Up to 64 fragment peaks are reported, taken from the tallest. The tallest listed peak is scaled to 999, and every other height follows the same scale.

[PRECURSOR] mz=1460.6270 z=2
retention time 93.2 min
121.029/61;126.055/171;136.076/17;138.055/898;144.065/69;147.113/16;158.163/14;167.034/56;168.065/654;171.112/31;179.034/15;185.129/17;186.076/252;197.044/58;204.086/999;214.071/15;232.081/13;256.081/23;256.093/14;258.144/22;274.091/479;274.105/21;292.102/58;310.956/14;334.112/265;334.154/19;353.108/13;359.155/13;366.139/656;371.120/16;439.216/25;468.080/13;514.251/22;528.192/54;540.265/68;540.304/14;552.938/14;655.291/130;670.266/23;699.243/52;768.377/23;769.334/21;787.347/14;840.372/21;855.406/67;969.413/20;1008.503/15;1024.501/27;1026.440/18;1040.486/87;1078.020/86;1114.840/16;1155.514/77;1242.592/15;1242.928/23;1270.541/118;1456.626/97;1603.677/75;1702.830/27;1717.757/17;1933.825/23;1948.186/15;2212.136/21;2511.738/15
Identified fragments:
147.113 → y1
439.216 → y3
540.265 → y4
655.291 → y5
768.377 → y6
855.406 → y7
1040.486 → y9
1155.514 → y10
1270.541 → y11
1456.626 → y12
1603.677 → y13
1933.825 → y16
171.112 → b2
514.251 → b5
787.347 → b8
258.144 → y2-H2O
769.334 → b8-H2O
840.372 → b9-H2O
969.413 → b10-H2O
1026.440 → b11-H2O
136.076 → immonium Y
Top candidate: VALDDDGTAEGC(cam)LFWDDGQSIDTYEK 99%
Molecular formula: C125H182N30O49S
Theoretical neutral mass: 2919.2393 Da
Bonds covered: 15 of 25
Protein: Maltase-glucoamylase (MGAM, A0A3Q2LDB5)
Residues: 1766-1791
Protein's organism: Equus caballus
Stretches of unproven order: V1-A2, L3-D5, D6-T8, A9-E10, G11-L13, G18-Q19, Y24-E25

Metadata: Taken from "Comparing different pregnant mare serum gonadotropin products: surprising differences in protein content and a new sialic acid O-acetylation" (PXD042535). The sample was taken from Equus caballus. Conditions of this sample: material: pregnant mare serum gonadotropin product; product: company D. Protease: trypsin. Data were collected on Q Exactive.